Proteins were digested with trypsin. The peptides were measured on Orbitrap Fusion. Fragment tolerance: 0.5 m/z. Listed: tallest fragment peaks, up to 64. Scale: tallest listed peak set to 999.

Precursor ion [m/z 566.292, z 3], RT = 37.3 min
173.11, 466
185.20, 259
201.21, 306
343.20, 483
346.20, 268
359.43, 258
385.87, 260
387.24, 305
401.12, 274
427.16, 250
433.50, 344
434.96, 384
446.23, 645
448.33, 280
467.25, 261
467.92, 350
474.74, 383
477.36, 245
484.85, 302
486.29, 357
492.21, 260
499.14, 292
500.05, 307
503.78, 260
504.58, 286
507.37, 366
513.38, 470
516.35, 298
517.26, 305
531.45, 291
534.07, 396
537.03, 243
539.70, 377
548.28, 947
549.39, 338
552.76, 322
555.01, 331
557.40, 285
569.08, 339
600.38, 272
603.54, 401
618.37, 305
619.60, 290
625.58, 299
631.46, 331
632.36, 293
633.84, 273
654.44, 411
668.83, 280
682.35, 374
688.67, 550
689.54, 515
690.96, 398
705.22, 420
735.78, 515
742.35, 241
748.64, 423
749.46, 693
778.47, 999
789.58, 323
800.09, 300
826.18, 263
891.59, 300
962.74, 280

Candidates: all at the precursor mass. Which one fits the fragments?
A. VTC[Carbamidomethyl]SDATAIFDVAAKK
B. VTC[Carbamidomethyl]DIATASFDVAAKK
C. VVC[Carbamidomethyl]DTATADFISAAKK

Best fit: A
Matched b and y ions stand at 14 for A, 9 for B and 4 for C.

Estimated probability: 0.99
Assignments:
- y7+, 778.47
- y8++, 446.23
- a2+, 173.11
- b10++, 534.07
- y6+, 631.46
- b2+, 201.21
- y8+, 891.59
- y12++, 625.58
- y5+, 516.35
- b4+, 448.33
- y9+, 962.74
- y13++, 668.83
- y3+, 346.20